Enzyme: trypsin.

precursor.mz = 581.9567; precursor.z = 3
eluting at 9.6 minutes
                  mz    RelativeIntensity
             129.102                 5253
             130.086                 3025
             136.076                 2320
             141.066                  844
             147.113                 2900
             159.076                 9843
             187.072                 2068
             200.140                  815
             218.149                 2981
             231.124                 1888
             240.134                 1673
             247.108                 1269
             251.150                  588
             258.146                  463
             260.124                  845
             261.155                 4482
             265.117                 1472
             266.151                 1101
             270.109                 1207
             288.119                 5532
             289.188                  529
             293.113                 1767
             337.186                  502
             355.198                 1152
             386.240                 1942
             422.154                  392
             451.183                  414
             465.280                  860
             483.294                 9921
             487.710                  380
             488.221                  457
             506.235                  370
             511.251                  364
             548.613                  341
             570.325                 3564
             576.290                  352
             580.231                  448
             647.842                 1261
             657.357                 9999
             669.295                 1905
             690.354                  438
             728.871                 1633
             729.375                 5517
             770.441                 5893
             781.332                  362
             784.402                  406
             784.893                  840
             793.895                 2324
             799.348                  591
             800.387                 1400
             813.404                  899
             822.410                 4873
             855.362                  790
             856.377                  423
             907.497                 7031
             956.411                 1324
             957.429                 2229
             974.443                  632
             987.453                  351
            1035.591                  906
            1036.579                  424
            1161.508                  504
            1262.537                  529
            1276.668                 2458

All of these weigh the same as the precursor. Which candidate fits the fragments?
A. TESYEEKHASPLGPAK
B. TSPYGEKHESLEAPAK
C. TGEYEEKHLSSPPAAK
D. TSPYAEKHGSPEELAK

Option C: TGEYEEKHLSSPPAAK. b and y ions matched in the spectrum: 2 for A, 4 for B, 16 for C and 2 for D.

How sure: 99%
Annotation:
m/z 147.113: y1
m/z 218.149: y2
m/z 289.188: y3
m/z 386.240: y4
m/z 483.294: y5
m/z 570.325: y6
m/z 657.357: y7
m/z 770.441: y8
m/z 907.497: y9
m/z 1035.591: y10
m/z 728.871: y13^2+
m/z 159.076: b2
m/z 288.119: b3
m/z 451.183: b4
m/z 580.231: b5
m/z 487.710: b8^2+
m/z 129.102: y1-H2O
m/z 130.086: y1-NH3
m/z 200.140: y2-H2O
m/z 141.066: b2-H2O
m/z 270.109: b3-H2O
m/z 956.411: b8-H2O
m/z 260.124: a3
m/z 187.072: int GE
m/z 240.134: int PAA
m/z 251.150: int HL
m/z 258.146: int EK
m/z 265.117: int EY-CO
m/z 266.151: int PPA
m/z 293.113: int EY
m/z 337.186: int PPAA
m/z 422.154: int EYE
m/z 136.076: immonium Y